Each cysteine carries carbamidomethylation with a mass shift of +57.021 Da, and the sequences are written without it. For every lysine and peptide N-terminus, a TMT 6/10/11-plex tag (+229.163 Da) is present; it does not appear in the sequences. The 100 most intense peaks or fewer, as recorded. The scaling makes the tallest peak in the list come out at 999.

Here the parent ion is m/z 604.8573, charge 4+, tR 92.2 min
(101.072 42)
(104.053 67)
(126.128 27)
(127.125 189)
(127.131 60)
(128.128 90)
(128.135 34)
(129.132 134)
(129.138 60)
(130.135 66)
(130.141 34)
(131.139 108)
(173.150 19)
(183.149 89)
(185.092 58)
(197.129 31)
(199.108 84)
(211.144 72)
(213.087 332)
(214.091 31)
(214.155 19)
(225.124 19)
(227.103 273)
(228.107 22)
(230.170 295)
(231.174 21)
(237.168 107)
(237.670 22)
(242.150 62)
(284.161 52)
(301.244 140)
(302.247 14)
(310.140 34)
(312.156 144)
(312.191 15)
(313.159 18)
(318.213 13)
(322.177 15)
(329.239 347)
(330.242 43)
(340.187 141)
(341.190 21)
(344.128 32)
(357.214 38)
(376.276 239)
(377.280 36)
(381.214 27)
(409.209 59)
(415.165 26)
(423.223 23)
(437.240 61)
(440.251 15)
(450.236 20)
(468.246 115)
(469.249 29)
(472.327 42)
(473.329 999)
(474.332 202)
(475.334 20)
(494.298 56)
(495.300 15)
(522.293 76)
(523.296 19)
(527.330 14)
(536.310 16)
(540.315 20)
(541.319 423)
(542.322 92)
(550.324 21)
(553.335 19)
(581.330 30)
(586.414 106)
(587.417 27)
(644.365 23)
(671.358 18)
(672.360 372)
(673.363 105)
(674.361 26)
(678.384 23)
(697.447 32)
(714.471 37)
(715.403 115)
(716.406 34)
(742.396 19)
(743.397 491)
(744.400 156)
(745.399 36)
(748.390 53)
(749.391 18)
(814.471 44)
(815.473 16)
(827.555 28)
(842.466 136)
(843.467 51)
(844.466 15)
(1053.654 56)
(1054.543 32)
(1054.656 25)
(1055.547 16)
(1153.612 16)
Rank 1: VPDMAVPDVPLPELQLPK - confident, 99%
Theoretical neutral mass: 2415.3853 Da | Explained intensity: 93% | Precursor neutral mass: 2415.400 Da | Residues the ladder does not order: P2-D3, P7-D8, P10-L11, P12-E13
Ions assigned:
mz,ion
101.072,immonium Q
104.053,immonium M
126.128,tag reporter
127.125,tag reporter
127.131,tag reporter
128.128,tag reporter
128.135,tag reporter
129.132,tag reporter
129.138,tag reporter
130.135,tag reporter
130.141,tag reporter
131.139,tag reporter
183.149,internal-PL-CO
185.092,internal-PD-CO
197.129,internal-VP
199.108,internal-PE-CO
211.144,internal-PL
213.087,internal-PD
214.091,internal-PD iso1
214.155,internal-LQ-CO
227.103,internal-PE
228.107,internal-PE iso1
230.170,cleaved tag
231.174,cleaved tag iso1
237.168,y2++
237.670,y2++ iso1
242.150,internal-LQ
301.244,a1
302.247,a1 iso1
312.156,internal-VPD
313.159,internal-VPD iso1
322.177,internal-LPE-H2O
329.239,b1
330.242,b1 iso1
340.187,internal-LPE
341.190,internal-LPE iso1
344.128,internal-PDM
376.276,y1
377.280,y1 iso1
409.209,internal-PDVP
415.165,internal-PDMA
437.240,internal-PLPE
468.246,internal-PELQ
469.249,internal-PELQ iso1
473.329,y2
474.332,y2 iso1
475.334,y2 iso2
522.293,internal-PDVPL
523.296,internal-PDVPL iso1
527.330,y7++
541.319,b3
542.322,b3 iso1
550.324,internal-PLPEL
581.330,internal-PELQL
586.414,y3
587.417,y3 iso1
644.365,a4
672.360,b4
673.363,b4 iso1
674.361,b4 iso2
678.384,internal-PLPELQ
697.447,y4-NH3
714.471,y4
715.403,a5
716.406,a5 iso1
743.397,b5
744.400,b5 iso1
745.399,b5 iso2
814.471,a6
815.473,a6 iso1
827.555,y5
842.466,b6
843.467,b6 iso1
844.466,b6 iso2
1053.654,y7
1054.543,b8
1054.656,y7 iso1
1055.547,b8 iso1
1153.612,b9

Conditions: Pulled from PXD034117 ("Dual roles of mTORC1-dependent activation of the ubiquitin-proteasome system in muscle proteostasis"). The sample material stems from Mus musculus. Experimental condition: material: skeletal muscle. Digestion of the proteins employed trypsin. The instrument used was Q Exactive HF.